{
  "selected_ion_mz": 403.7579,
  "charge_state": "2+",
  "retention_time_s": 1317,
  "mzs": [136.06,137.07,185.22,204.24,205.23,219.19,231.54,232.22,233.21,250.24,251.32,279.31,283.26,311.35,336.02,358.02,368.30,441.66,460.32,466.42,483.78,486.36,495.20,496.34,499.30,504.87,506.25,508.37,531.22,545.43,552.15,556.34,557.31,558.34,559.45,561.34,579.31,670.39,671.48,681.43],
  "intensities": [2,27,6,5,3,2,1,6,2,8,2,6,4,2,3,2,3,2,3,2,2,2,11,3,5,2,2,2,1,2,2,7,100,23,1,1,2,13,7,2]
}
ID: K[Label:13C(6)15N(2)]IAAMVR[Label:13C(6)15N(4)]
How sure: 0.98
Alternative assignments: none
Elemental formula: C22[13C]12H65N5[15N]6O8S
Calculated monoisotopic mass: 805.4963 Da
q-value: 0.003
Protein: Dynein axonemal heavy chain 11 (Dnah11, E9Q7N9)
Organism: Mus musculus
Interpreted peaks: y1 +R[Label:13C(6)15N(4)] 185.22, y5 557.31, y5(2+) 279.31, y6 +I 670.39, b2 +K[Label:13C(6)15N(2)]I 250.24, b2-18 232.22, a5 495.20, y5 isotope 558.34, y6 isotope 671.48

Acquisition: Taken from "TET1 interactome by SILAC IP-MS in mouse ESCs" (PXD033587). Organism of origin: Mus musculus. Experimental condition: material: embryonic stem cells; silac mix: empty vector IP (light) vs Tet1 FLAG IP (heavy). The digestion used trypsin. Note that the data were acquired on LTQ Orbitrap Velos with CID fragmentation. Expect fragment mass errors of up to 0.5 m/z.